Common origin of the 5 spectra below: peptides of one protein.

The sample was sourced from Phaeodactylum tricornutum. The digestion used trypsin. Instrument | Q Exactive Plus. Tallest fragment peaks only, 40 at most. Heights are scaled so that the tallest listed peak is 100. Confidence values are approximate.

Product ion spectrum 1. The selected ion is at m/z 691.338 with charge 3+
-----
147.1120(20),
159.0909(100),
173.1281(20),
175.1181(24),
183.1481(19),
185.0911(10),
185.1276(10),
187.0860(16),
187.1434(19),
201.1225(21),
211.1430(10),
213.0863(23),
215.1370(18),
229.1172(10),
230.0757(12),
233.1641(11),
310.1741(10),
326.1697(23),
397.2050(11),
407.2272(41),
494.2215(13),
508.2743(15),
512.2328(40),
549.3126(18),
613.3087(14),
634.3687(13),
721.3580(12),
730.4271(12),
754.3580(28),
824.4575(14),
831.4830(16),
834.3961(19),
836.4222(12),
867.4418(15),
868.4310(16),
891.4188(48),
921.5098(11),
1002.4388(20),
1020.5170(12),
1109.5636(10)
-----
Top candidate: PLDADIELWQGPDNTPYK [0.99]
Peaks accounted for: {"147.1120": "y1", "159.0909": "imm. W", "183.1481": "a2", "185.0911": "internal-PD-CO", "201.1225": "internal-LD-CO", "211.1430": "b2", "213.0863": "internal-PD", "229.1172": "internal-LD", "230.0757": "internal-DN", "310.1741": "y2", "326.1697": "b3", "397.2050": "b4", "407.2272": "y3", "494.2215": "b5-H2O", "508.2743": "y4", "512.2328": "b5", "754.3580": "b7", "834.3961": "y7", "867.4418": "b8", "891.4188": "y8", "1002.4388": "y9-NH3"}

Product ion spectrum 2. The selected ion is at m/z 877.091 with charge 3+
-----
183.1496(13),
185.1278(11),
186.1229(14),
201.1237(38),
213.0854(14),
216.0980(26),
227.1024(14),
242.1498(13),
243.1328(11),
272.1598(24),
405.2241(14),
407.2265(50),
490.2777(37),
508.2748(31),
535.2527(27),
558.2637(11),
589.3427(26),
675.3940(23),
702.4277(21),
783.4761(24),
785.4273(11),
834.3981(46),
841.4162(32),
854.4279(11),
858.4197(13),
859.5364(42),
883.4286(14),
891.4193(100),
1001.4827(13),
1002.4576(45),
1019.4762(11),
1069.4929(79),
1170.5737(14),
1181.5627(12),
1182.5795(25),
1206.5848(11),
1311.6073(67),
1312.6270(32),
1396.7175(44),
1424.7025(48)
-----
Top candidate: NTEGRPLDADIELWQGPDNTPYK [0.99]
Peaks accounted for: {"213.0854": "internal-PD", "216.0980": "b2", "243.1328": "internal-IE", "407.2265": "y3", "508.2748": "y4", "535.2527": "b10++", "558.2637": "b5", "834.3981": "y7", "883.4286": "b8", "891.4193": "y8", "1001.4827": "y9-H2O", "1002.4576": "y9-NH3", "1019.4762": "y9", "1069.4929": "b10", "1182.5795": "b11", "1311.6073": "b12", "1424.7025": "b13"}

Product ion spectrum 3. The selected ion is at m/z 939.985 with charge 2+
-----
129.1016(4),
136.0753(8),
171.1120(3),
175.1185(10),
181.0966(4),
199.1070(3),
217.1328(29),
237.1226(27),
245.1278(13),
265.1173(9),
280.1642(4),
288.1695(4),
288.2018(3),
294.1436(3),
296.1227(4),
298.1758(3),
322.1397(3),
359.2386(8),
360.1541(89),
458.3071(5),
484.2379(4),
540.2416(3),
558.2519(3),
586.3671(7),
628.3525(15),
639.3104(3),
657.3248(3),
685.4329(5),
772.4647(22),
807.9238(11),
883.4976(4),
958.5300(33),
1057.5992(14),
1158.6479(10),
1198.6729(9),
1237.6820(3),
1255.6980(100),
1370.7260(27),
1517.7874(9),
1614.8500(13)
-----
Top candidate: TYPFDPTVE(cam)SVQVALR [0.90]
Peaks accounted for: {"136.0753": "imm. Y", "171.1120": "internal-VA", "175.1185": "y1", "181.0966": "internal-PT-H2O", "199.1070": "internal-PT", "217.1328": "internal-PF-CO", "237.1226": "a2", "245.1278": "internal-PF", "265.1173": "b2", "280.1642": "internal-PTV-H2O", "288.2018": "y2", "298.1758": "internal-PTV", "359.2386": "y3", "360.1541": "internal-PFD", "458.3071": "y4", "484.2379": "internal-PTVE(cam)", "558.2519": "internal-PFDPT", "586.3671": "y5", "628.3525": "y11++", "657.3248": "internal-PFDPTV", "685.4329": "y6", "772.4647": "y7", "807.9238": "y14++", "958.5300": "y8", "1057.5992": "y9", "1158.6479": "y10", "1237.6820": "y11-H2O", "1255.6980": "y11", "1370.7260": "y12", "1517.7874": "y13", "1614.8500": "y14"}

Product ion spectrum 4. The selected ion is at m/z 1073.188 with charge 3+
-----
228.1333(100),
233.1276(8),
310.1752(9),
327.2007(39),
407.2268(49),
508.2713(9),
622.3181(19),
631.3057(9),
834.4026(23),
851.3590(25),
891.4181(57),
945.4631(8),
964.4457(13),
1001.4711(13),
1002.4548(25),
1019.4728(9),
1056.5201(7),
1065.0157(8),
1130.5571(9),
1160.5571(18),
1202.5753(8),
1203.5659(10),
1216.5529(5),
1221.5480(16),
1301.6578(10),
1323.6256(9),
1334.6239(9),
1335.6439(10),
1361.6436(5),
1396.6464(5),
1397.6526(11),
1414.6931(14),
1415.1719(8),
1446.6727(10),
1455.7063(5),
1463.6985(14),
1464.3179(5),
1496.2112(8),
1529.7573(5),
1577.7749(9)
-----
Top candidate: VQVVM(ox)NTEGRPLDADIELW(ox)QGPDNTPYK [0.90]
Peaks accounted for: {"228.1333": "b2", "310.1752": "y2", "327.2007": "b3", "407.2268": "y3", "508.2713": "y4", "622.3181": "y5", "834.4026": "y7", "891.4181": "y8", "964.4457": "y25+++", "1001.4711": "y9-H2O", "1002.4548": "y9-NH3", "1019.4728": "y9", "1130.5571": "b10", "1221.5480": "y10", "1334.6239": "y11", "1396.6464": "y24++", "1397.6526": "b25-NH3++", "1455.7063": "b13", "1577.7749": "b15-CH4SO"}

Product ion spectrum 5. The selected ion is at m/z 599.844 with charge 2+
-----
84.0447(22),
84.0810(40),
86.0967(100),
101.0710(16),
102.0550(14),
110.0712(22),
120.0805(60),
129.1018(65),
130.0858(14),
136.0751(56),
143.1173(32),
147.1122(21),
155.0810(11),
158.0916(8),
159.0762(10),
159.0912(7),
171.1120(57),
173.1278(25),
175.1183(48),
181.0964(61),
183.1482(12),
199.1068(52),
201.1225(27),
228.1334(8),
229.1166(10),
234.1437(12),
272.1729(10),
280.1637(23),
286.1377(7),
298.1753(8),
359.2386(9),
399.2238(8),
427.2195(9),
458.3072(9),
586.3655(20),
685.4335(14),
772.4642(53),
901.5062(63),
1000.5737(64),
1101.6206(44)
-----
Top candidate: PTVESVQVALR [0.99]
Peaks accounted for: {"84.0447": "imm. E-H2O", "86.0967": "imm. L/I", "101.0710": "imm. Q", "102.0550": "imm. E", "158.0916": "y1-NH3", "171.1120": "a2", "173.1278": "internal-TV-CO", "175.1183": "y1", "181.0964": "b2-H2O", "199.1068": "b2", "201.1225": "internal-TV", "228.1334": "internal-VQ", "229.1166": "internal-VE", "280.1637": "b3-H2O", "298.1753": "b3", "359.2386": "y3", "399.2238": "a4", "427.2195": "b4", "458.3072": "y4", "586.3655": "y5", "685.4335": "y6", "772.4642": "y7", "901.5062": "y8", "1000.5737": "y9", "1101.6206": "y10"}

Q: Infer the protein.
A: Uncharacterized protein (PTTT1_LOCUS37588, A0A8J9X4X0).

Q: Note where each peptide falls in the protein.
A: VQVVMNTEGRPLDADIELWQGPDNTPYK (59-86), NTEGRPLDADIELWQGPDNTPYK (64-86), PLDADIELWQGPDNTPYK (69-86), TYPFDPTVESVQVALR (157-172), PTVESVQVALR (162-172).

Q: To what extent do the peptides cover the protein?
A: They cover 44 of 262 residues (17%).